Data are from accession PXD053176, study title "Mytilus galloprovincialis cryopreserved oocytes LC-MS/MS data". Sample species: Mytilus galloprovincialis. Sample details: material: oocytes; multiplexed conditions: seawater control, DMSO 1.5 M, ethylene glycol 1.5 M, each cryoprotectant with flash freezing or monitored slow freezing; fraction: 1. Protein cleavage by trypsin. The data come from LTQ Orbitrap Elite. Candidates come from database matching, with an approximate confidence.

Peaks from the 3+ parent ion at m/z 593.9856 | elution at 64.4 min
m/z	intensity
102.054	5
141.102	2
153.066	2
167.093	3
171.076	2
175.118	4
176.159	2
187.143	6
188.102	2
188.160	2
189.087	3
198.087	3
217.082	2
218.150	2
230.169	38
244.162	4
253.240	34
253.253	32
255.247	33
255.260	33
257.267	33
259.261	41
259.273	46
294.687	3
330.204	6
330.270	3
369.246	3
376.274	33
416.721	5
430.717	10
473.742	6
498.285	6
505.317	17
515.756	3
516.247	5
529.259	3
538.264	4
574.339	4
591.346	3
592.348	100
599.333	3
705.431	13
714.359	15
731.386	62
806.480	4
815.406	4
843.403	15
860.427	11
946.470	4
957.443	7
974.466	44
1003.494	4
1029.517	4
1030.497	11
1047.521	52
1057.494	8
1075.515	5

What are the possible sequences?
(+229.16)-RETDENTISEK(+229.16) [secure]

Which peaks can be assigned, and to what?
376.274 = y_1, 505.317 = y_2, 592.348 = y_3, 705.431 = y_4, 806.480 = y_5, 731.386 = b_4, 860.427 = b_5, 430.717 = b_5(2+), 974.466 = b_6, 1075.515 = b_7, 538.264 = b_7(2+), 574.339 = y_3-18, 498.285 = b_2-17, 599.333 = b_3-17, 714.359 = b_4-17, 843.403 = b_5-17, 957.443 = b_6-17, 529.259 = b_7-18(2+), 946.470 = a_6, 1047.521 = a_7, 189.087 = internal TD-28, 217.082 = internal TD, 102.054 = immonium E, 230.169 = whole tag

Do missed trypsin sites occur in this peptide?
1: after R1.